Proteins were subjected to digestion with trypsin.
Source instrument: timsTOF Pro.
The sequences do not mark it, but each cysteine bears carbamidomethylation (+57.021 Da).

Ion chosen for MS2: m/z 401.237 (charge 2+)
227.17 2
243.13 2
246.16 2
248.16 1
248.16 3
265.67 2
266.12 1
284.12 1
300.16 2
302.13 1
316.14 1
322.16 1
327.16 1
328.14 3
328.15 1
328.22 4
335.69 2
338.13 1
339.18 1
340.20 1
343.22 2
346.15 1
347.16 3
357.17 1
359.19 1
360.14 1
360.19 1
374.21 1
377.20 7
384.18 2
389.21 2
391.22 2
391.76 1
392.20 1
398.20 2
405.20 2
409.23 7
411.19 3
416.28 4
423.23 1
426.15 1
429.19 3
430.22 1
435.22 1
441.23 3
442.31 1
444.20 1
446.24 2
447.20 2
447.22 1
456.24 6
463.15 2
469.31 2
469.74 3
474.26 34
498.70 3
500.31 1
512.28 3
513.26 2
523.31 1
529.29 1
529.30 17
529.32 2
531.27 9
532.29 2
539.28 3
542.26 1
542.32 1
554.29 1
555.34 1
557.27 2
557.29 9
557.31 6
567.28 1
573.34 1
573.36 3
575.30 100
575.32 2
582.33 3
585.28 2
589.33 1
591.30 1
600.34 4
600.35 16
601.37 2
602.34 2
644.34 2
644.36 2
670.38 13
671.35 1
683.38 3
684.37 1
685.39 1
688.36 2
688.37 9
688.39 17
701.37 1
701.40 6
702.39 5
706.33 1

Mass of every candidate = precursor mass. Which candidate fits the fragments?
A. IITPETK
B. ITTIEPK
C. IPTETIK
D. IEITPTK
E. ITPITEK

Choice A, IITPETK. Counting the matched b and y ions gives 7 for A, 1 for B, 2 for C, 3 for D and 2 for E.

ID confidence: very strong, 99%
Peak assignments: 248.16 -> y2, 377.20 -> y3, 474.26 -> y4, 575.30 -> y5, 688.39 -> y6, 227.17 -> b2, 328.22 -> b3, 359.19 -> y3-H2O, 456.24 -> y4-H2O, 557.29 -> y5-H2O, 670.38 -> y6-H2O, 671.35 -> y6-NH3, 335.69 -> y6-H2O 2+, 328.15 -> internal TPE, 429.19 -> internal TPET, 441.23 -> internal ITPE